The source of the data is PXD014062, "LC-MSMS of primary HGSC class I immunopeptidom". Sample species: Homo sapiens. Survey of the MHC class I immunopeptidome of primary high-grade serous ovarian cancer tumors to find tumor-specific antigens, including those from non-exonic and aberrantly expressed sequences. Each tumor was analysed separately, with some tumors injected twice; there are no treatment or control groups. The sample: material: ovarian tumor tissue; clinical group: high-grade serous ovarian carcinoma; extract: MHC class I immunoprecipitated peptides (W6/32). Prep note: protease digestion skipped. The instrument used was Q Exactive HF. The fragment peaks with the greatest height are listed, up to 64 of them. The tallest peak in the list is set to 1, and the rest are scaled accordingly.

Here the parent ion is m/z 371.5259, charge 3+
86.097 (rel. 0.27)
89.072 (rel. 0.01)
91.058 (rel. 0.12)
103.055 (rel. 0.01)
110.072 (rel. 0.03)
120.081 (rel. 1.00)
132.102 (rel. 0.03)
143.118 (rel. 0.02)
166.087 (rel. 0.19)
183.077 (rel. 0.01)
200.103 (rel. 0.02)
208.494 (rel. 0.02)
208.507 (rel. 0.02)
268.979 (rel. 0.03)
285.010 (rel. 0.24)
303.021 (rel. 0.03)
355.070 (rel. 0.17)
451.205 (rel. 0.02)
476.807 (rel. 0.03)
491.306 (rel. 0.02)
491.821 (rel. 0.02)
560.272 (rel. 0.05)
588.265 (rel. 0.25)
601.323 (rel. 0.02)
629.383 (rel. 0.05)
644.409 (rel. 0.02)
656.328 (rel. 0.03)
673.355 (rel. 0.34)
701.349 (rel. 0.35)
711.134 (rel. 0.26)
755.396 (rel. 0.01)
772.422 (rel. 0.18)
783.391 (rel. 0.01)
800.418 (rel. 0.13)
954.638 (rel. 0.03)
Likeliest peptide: AQNHHLVFF (firm, 99%)
Modifications: none | Formula: C53H73N15O12 | Precursor mass error: -0.4 ppm | Cleavages seen: 6 of 8 | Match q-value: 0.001
Fragment annotation: 120.081 immonium F, 701.349 b6, 673.355 a6, 86.097 immonium L/I, 588.265 b5, 166.087 y1, 772.422 a7, 800.418 b7, 560.272 a5, 110.072 immonium H, 200.103 b2, 451.205 b4, 183.077 b2-NH3, 783.391 b7-NH3